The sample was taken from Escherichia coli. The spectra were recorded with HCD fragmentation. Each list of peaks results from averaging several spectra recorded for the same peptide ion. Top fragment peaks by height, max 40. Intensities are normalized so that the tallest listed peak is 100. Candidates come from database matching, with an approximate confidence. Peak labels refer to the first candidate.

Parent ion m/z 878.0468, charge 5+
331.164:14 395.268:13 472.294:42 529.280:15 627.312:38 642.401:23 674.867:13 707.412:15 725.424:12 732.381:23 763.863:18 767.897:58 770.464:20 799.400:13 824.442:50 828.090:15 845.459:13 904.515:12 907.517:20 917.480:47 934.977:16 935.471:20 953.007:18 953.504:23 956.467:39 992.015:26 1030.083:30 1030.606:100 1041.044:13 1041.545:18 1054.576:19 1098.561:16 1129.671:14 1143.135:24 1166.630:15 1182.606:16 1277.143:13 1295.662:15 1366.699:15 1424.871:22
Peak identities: 642.401 -> y6; 770.464 -> y7 +Q; 907.517 -> y8 +H; 1054.576 -> y9 +F; 674.867 -> y11++ +FF; 767.897 -> y13++ +AD; 824.442 -> y14++ +L; 917.480 -> y15++ +W; 953.007 -> y16++ +A; 472.294 -> b4; 732.381 -> b6 +EM; 845.459 -> b7 +L; 934.977 -> b17++; 1041.044 -> b19++ +IV; 1098.561 -> b20++ +D; 828.090 -> b23+++ +TNA; 1277.143 -> b24++ +A; 935.471 -> b17++ isotope; 953.504 -> y16++ isotope; 1041.545 -> b19++ isotope
Candidate peptides: {"MLKVEMLSTGDEVLHGQIVDTNAAWLADFFFHQGLPLSR": "probable"}
PTMs: none | Elemental formula: C199H305N51O57S2 | Explained intensity: 51% | Source protein: NMN amidohydrolase-like protein YfaY (yfaY, P77808) | Species: Escherichia coli